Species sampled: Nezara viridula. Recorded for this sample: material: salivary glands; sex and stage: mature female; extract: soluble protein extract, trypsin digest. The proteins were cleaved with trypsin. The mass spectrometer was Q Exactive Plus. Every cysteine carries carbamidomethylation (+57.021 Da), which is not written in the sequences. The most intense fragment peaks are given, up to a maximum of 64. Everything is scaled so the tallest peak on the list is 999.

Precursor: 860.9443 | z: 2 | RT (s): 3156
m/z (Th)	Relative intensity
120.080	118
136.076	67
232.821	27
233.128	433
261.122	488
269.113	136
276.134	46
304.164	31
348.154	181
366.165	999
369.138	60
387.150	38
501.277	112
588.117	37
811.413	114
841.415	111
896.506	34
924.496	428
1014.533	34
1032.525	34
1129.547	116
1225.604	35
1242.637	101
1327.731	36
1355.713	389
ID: GVFQPDKLEDLLPYS
Certainty: strong
Theoretical neutral mass: 1719.8720 Da | Mass error: +1.2 ppm | Intensity explained: 75% | Organism: Nezara viridula | Measured neutral mass: 1719.874 Da | Order not fixed by the main ion series: G1-F3, Q4-D10, Y14-S15
Peak assignments: [(120.080, "Imm-F"), (136.076, "Imm-Y"), (233.128, "int(PY-CO)"), (261.122, "int(PY)"), (269.113, "y2"), (276.134, "int(FQ)"), (304.164, "b3"), (348.154, "y3-H2O"), (366.165, "y3"), (1129.547, "b10"), (1225.604, "b11-NH3"), (1242.637, "b11"), (1355.713, "b12")]